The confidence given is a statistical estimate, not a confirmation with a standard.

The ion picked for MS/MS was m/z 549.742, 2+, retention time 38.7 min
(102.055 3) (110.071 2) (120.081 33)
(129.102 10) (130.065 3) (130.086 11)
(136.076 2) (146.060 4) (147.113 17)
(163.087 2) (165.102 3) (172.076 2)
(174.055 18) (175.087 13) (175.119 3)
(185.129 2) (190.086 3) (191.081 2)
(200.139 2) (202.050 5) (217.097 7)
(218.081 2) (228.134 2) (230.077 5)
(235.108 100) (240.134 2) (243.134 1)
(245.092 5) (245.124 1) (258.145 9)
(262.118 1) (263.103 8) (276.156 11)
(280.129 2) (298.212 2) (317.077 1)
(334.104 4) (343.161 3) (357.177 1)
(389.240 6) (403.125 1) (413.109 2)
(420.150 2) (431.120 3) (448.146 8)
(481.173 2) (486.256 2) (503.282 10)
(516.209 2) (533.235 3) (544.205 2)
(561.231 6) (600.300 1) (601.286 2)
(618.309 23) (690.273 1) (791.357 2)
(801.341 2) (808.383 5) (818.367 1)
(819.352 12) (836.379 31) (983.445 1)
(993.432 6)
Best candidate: DFW(diox)DNLEK
ID confidence: 0.90
Other candidates: none close
PTMs: dioxidation on W3
Cleavages seen: 7 of 7
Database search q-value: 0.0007
Protein: Apolipoprotein A-I (Apoa1, Q00623)
Position in protein: 93-100
Organism: Mus musculus
Residues whose order the peaks leave open: none
Explained peaks:
- a2, 235.108
- immonium F, 120.081
- y6, 836.379
- y5, 618.309
- y1, 147.113
- y6-17, 819.352
- y1-17, 130.086
- y2, 276.156
- y4, 503.282
- y1-18, 129.102
- y2-18, 258.145
- b2, 263.103
- internal-W(diox)DN, 448.146
- internal-W(diox)DNL, 561.231
- y3, 389.240
- b2-18, 245.092
- internal-DN, 230.077
- internal-W(diox)D, 334.104
- immonium E, 102.055
- internal-DNL, 343.161
- internal-NL, 228.134
- b3, 481.173
- y4-17, 486.256
- y5-17, 601.286
- internal-NL-28, 200.139
- y6-18, 818.367
- y5-18, 600.300
- internal-NLE, 357.177
- internal-LE, 243.134
- y7, 983.445

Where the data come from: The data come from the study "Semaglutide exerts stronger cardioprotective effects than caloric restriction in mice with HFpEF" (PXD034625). Organism: Mus musculus. Sample details: material: blood plasma. The proteins had been digested by trypsin. Method used for fragmentation: HCD.